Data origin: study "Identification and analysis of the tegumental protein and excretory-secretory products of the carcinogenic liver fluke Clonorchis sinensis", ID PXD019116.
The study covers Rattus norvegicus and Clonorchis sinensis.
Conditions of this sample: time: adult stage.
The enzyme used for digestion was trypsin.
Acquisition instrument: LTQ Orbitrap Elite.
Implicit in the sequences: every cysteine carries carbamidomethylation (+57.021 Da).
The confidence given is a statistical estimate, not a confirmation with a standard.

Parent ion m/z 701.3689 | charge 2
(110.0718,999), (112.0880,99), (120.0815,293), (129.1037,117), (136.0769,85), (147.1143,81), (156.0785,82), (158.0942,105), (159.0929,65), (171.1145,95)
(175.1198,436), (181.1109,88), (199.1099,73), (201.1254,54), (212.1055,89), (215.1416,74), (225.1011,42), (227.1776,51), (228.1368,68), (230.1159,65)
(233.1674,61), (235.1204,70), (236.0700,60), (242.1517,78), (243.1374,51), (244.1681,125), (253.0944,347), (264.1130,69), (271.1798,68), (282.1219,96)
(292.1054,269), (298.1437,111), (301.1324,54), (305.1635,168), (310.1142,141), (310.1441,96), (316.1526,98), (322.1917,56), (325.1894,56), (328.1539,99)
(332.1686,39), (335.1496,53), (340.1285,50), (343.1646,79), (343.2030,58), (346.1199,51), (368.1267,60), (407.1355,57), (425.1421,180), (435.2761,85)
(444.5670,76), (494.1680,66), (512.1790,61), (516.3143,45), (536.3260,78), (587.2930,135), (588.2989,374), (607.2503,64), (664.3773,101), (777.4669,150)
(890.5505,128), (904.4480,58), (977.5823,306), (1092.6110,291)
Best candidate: GDHDSLLQTLFR
Confidence: confident
Chemical formula: C61H96N18O20; Calculated mass: 1400.7048 Da; Precursor error: +13.1 ppm; Share of listed intensity explained: 67%; Bond coverage: 9 of 11; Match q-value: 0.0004
What each peak is: H immonium 110.0718; R-NH3 immonium 112.0880; F immonium 120.0815; y1-NH3 158.0942; y1 175.1198; SL internal 201.1254; QT-H2O internal 212.1055; TL internal 215.1416; DH-CO internal 225.1011; LL internal 227.1776; QT internal 230.1159; LQ internal 242.1517; DH internal 253.0944; a3 282.1219; b3-H2O 292.1054; DSL-H2O internal 298.1437; y2-NH3 305.1635; b3 310.1142; DSL internal 316.1526; y2 322.1917; HDS internal 340.1285; b4-H2O 407.1355; b4 425.1421; y3 435.2761; b5-H2O 494.1680; b5 512.1790; y4 536.3260; b6-H2O 607.2503; y5 664.3773; y6 777.4669; y7 890.5505; y8 977.5823; y9 1092.6110